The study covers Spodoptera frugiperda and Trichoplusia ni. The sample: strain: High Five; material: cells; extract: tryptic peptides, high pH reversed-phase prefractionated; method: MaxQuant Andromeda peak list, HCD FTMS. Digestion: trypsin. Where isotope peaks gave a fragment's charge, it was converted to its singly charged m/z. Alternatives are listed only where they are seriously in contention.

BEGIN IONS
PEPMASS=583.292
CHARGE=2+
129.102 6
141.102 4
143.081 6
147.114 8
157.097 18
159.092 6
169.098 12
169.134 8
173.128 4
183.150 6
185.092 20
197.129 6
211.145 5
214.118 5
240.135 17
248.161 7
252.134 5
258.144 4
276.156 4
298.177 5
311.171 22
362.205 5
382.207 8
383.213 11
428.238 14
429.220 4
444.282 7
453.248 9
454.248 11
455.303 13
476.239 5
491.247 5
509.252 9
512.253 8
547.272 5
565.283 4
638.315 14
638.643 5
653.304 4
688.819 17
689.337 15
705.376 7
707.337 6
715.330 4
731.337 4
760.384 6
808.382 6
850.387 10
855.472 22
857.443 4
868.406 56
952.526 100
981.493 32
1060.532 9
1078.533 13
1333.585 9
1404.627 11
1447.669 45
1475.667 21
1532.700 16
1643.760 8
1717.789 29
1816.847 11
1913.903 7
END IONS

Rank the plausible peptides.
{"SPLTEFENTK": "firm"}

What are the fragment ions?
129.102 y1-18
147.114 y1
157.097 a2
185.092 b2
248.161 y2
298.177 b3
362.205 y3
491.247 y4
638.315 y5
850.387 y7-18
868.406 y7
981.493 y8
1060.532 y9-18
1078.533 y9

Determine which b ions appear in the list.
b2 and b3.

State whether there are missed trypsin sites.
Missed cleavages: none.